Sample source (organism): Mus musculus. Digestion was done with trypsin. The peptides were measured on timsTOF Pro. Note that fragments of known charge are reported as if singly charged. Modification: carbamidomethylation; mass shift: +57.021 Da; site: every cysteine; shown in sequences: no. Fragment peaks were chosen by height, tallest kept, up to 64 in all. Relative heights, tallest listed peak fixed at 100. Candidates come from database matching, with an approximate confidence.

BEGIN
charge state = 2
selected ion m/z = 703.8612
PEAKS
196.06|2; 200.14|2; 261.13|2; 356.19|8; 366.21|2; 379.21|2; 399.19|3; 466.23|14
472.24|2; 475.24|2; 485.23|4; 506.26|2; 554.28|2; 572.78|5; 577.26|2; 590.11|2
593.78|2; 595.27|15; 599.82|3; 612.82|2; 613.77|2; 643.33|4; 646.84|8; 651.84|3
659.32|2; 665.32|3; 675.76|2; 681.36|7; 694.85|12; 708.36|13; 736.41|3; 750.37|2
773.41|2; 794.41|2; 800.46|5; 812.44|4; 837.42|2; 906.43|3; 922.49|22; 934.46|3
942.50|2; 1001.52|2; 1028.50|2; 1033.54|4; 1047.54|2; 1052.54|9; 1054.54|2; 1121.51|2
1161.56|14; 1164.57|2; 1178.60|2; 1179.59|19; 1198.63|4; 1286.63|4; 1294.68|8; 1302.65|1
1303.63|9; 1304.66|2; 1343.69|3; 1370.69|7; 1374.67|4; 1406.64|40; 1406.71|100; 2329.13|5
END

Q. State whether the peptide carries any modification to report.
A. Yes, the peptide is modified: hydroxyisobutyrylation on K5.

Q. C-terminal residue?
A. The residue is lysine (K).

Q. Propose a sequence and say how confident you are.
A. NLQEK[+86.0368]LESTMK (prob. 90%)

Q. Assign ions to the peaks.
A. 200.14 (a2); 261.13 (y2-NH3); 356.19 (b3); 379.21 (y3); 466.23 (y4); 472.24 (internal-QEK[+86.0368]); 485.23 (b4); 506.26 (b8-NH3 2+); 577.26 (y5-H2O); 595.27 (y5); 646.84 (y10 2+); 681.36 (b5-H2O); 694.85 (precursor-H2O 2+); 708.36 (y6); 812.44 (b6); 922.49 (y7); 1161.56 (y9-H2O); 1179.59 (y9); 1406.71 (precursor)

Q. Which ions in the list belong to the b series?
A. b3, b4 and b6.

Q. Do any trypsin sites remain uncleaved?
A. None were missed.